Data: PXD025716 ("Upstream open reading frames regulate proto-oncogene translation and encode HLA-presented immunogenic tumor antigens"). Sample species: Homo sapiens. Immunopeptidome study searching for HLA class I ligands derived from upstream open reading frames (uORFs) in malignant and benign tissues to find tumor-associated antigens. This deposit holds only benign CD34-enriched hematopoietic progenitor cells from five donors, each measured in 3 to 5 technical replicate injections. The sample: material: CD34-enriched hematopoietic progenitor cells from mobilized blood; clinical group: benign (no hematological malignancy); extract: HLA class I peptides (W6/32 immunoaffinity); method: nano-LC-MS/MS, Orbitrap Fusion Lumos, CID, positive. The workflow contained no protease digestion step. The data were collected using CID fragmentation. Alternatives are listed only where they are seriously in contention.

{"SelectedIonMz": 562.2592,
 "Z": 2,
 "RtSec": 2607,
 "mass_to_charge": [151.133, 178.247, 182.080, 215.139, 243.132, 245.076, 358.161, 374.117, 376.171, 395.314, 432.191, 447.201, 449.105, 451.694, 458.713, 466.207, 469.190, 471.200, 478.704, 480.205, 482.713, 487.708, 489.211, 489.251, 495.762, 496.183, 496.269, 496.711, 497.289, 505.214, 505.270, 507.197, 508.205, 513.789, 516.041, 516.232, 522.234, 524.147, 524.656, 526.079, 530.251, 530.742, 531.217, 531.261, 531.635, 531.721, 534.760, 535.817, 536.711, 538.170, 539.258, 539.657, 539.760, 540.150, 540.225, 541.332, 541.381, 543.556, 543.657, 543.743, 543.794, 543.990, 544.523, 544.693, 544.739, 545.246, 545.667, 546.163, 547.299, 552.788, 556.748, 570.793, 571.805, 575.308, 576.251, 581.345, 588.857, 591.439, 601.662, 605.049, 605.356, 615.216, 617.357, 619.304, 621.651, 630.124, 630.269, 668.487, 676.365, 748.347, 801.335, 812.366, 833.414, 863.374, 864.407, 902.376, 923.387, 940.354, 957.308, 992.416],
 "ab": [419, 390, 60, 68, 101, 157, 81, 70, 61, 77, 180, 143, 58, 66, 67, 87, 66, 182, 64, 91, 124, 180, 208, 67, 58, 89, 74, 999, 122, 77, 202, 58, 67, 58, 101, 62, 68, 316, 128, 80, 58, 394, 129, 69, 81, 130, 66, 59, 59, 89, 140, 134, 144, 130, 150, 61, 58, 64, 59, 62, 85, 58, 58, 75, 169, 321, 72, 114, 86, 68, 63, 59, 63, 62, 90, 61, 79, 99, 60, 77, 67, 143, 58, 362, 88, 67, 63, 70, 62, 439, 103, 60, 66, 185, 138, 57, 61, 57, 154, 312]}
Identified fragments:
* 376.171 = y3+ +DEL
* 505.214 = y4+ +E
* 576.251 = y5+ +A
* 619.304 = b5+
* 748.347 = b6+ +E
* 863.374 = b7+ +D
* 432.191 = b7++
* 992.416 = b8+ +E
* 496.711 = b8++
* 243.132 = y2-H2O+
* 358.161 = y3-H2O+
* 487.708 = b8-H2O++
* 374.117 = EDE internal
Match: MRM(+15.99)LAEDEL
Chance of being right: 0.50
Alternative assignments: M(+15.99)RMLAEDEL [0.45]
Positional isomers that this scan does not fully resolve.